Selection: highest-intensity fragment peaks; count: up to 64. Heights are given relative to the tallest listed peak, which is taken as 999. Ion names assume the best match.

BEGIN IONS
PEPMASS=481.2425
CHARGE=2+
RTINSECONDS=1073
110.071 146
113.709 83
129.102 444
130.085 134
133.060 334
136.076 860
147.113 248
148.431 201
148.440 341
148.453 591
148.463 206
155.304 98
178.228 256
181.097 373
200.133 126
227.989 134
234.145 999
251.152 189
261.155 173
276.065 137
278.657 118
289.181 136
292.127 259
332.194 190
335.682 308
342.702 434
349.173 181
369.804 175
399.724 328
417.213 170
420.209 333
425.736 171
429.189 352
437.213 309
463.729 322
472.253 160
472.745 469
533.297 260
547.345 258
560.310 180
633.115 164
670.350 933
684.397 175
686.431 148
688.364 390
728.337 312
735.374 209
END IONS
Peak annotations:
* 147.113 = y1+ +K
* 234.145 = y2+ +S
* 349.173 = y3+ +D
* 420.209 = y4+ +A
* 533.297 = y5+ +L
* 670.350 = y6+ +H
* 335.682 = y6++
* 292.127 = b2+ +YQ
* 429.189 = b3+ +H
* 728.337 = b6+ +LAD
* 129.102 = y1-H2O+
* 130.085 = y1-NH3+
* 437.213 = HLAD internal
* 110.071 = Imm-H
* 136.076 = Imm-Y
Best match: YQHLADSK, 99%
PTMs: none | Elemental formula: C42H64N12O14 | Monoisotopic mass: 960.4665 Da | Bonds covered: 6 of 7 | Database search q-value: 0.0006 | Peptide ends: one end was not made by the enzyme | Order taken from the database: Y1-Q2

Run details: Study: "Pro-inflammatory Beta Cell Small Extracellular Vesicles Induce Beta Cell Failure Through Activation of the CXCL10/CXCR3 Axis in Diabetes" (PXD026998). The sample was prepared from Mus musculus. The sample: strain: MIN6; material: small extracellular vesicles from beta cells. The enzyme used for digestion was trypsin. These are HCD spectra acquired on Orbitrap Fusion Lumos.